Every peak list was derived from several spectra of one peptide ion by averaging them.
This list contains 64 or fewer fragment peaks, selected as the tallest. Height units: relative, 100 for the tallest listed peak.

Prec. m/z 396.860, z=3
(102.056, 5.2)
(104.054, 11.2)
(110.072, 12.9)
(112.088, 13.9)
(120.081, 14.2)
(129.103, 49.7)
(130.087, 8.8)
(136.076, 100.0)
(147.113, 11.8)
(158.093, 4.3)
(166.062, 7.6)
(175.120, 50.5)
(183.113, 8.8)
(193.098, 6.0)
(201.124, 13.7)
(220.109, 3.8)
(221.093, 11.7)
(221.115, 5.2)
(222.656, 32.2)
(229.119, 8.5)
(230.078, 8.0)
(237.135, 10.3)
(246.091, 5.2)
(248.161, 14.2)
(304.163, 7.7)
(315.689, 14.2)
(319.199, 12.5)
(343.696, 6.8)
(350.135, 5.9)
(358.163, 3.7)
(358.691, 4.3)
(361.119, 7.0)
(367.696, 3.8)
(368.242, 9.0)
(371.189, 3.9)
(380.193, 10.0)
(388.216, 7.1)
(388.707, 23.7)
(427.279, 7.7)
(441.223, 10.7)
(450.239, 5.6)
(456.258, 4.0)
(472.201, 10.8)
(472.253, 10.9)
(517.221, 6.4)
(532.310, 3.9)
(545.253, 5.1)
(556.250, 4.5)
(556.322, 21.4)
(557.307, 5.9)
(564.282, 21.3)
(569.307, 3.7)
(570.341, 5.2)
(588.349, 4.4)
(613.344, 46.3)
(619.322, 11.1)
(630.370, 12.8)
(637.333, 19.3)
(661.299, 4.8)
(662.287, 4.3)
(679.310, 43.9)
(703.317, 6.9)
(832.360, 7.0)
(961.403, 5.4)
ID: VKEEFDHER (99%)
Mods: none
Calculated mass: 1187.5571 Da
Matched intensity: 20%
Source protein: Crotonobetainyl-CoA reductase (caiA, P60584)
Marked peaks:
175.120 → y1
304.163 → y2
441.223 → y3
221.115 → y3++
556.250 → y4
703.317 → y5
832.360 → y6
961.403 → y7
545.253 → y8++
158.093 → y1-NH3
472.201 → y7-H2O++
102.056 → imm(E)
110.072 → imm(H)
112.088 → imm(R-NH3)
120.081 → imm(F)

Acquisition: The sample was sourced from Escherichia coli. Spectra were acquired by HCD fragmentation.